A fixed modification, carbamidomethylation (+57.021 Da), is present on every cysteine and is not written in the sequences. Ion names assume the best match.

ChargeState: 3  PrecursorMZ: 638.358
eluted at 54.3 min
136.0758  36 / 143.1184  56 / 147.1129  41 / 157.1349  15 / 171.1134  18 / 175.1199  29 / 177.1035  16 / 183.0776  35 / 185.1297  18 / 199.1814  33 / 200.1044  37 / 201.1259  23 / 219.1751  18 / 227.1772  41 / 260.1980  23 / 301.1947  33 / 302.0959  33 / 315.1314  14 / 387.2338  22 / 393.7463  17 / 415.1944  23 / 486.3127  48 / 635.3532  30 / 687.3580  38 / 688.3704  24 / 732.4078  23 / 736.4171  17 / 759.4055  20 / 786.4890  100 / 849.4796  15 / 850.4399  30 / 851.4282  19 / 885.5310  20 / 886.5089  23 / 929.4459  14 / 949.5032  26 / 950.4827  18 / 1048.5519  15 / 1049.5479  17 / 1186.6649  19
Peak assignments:
- y1, 147.1129
- y7, 786.4890
- y7++, 393.7463
- y11, 1186.6649
- b2, 200.1044
- b3, 315.1314
- b2-NH3, 183.0776
- int. DEG, 302.0959
ID: AQDEGLLSDVVPFK[+14.0157]VPGK
How sure: very low, 25%
Runners-up: AQDEGLLSDVVPFKVPGK[+14.0157], very low, 15%; other, low, 60%
Observed mass: 1912.052 Da

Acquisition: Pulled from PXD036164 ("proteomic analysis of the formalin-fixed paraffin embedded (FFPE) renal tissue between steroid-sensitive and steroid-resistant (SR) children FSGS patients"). Sample source (organism): Homo sapiens. The peptides result from digestion with trypsin. The fragmentation method was HCD, and the measurements were made on Q Exactive HF.